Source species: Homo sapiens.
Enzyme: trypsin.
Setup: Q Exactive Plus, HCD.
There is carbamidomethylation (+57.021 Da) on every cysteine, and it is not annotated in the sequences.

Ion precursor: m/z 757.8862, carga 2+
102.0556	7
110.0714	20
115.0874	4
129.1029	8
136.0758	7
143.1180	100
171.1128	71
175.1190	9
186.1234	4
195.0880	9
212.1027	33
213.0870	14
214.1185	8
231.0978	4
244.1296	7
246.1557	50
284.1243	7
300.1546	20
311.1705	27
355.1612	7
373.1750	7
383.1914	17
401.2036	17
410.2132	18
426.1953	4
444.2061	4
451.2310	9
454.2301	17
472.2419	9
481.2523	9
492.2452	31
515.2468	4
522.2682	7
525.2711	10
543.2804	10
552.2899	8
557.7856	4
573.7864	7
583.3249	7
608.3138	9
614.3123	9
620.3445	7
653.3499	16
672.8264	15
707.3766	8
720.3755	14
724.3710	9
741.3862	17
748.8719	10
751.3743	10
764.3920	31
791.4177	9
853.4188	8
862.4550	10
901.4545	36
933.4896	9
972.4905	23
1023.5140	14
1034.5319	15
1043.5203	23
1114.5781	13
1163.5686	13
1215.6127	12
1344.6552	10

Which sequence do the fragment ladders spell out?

A precursor at m/z 757.8862 with charge 2+ means a neutral mass of 1513.758 Da.

y series, C-terminal residue first, counted from water plus a proton (19.018):
y? 492.2452: +473.2274 = an unresolved gap
y? 620.3445: +128.0993 = K
y? 707.3766: +87.0321 = S
y? 764.3920: +57.0154 = G
y? 901.4545: +137.0625 = H
y? 972.4905: +71.0360 = A
y? 1043.5203: +71.0298 = A
y? 1215.6127: +172.0924 = a gap that may be A + T (this step gives no order)
y? 1344.6552: +129.0425 = E
Gap between the last y ion and the whole peptide (MH+): 170.11 = a gap that may be A + V, or G + L/I (this step gives no order)

b series, N-terminal residue first, counted from a proton (1.007):
b2 171.1128: +170.1055 = a gap that may be A + V, or G + L/I (this step gives no order)
b3 300.1546: +129.0418 = E
b4 401.2036: +101.0490 = T
b5 472.2419: +71.0383 = A
b6 543.2804: +71.0385 = A
b7 614.3123: +71.0319 = A
b8 751.3743: +137.0620 = H
b? 1023.5140: +272.1397 = an unresolved gap
Interval from the last b ion to the full peptide (MH+ less H2O): 473.24 = an unresolved gap

Partial sequence: {170.1055}ETAAAHGSK{473.2274}.

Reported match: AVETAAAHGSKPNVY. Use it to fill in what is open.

Gap 170.1055 -> AV (170.106)
Gap 473.2274 -> PNVY (473.227)
Total: 1513.753 Da calculated, 1513.758 Da from the precursor.

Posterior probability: 99%
Peak annotations:
102.0556	imm(E)
110.0714	imm(H)
136.0758	imm(Y)
143.1180	a2
171.1128	b2
186.1234	int. NV-CO
195.0880	int. HG
212.1027	int. PN
213.0870	int. ET-H2O
214.1185	int. NV
231.0978	int. ET
244.1296	int. TAA
300.1546	b3
311.1705	int. PNV
373.1750	int. ETAA
383.1914	b4-H2O
401.2036	b4
410.2132	int. HGSK
451.2310	y8^2+
454.2301	b5-H2O
472.2419	b5
492.2452	y4
522.2682	y10^2+
525.2711	b6-H2O
543.2804	b6
557.7856	y11^2+
608.3138	y12^2+
614.3123	b7
620.3445	y5
672.8264	y13^2+
707.3766	y6
748.8719	precursor-H2O^2+
751.3743	b8
764.3920	y7
901.4545	y8
972.4905	y9
1023.5140	b11
1043.5203	y10
1114.5781	y11
1215.6127	y12
1344.6552	y13